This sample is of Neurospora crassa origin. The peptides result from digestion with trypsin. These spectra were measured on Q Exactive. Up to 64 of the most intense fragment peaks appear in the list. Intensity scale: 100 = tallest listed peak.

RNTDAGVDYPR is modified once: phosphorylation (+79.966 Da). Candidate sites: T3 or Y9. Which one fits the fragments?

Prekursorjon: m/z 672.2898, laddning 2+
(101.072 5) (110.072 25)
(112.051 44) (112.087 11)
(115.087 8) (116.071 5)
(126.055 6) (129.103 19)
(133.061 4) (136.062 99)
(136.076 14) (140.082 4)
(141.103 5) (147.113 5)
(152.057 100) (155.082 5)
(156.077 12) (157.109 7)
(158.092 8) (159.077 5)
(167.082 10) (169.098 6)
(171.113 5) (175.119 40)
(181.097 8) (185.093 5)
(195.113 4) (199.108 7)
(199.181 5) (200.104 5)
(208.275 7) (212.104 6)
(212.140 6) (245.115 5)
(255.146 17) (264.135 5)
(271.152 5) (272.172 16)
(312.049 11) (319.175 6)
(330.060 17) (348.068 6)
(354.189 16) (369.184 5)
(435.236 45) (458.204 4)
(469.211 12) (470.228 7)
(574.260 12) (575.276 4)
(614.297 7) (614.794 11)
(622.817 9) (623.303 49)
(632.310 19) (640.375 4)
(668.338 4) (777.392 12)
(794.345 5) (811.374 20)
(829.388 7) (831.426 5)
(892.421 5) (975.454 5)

It sits on T3: RNT[Phospho]DAGVDYPR. Compatible with y3 at 435.236, y7 at 777.392 and y8 at 892.421: T3. Not compatible: Y9.

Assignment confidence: high, 99%
Ion assignments: y1 +R (175.119) | y2 +P (272.172) | y3 +Y (435.236) | y7 (777.392) | y8 +D (892.421) | b2 +RN (271.152) | y1-18 (157.109) | y1-17 (158.092) | y2-17 (255.146) | y5-17 (632.310) | y9-98 (975.454) | b3-98 (354.189) | b4-98 (469.211) | b8-98 (811.374) | parent-98(2+) (623.303) | immonium R-17 (112.087) | immonium Y (136.076)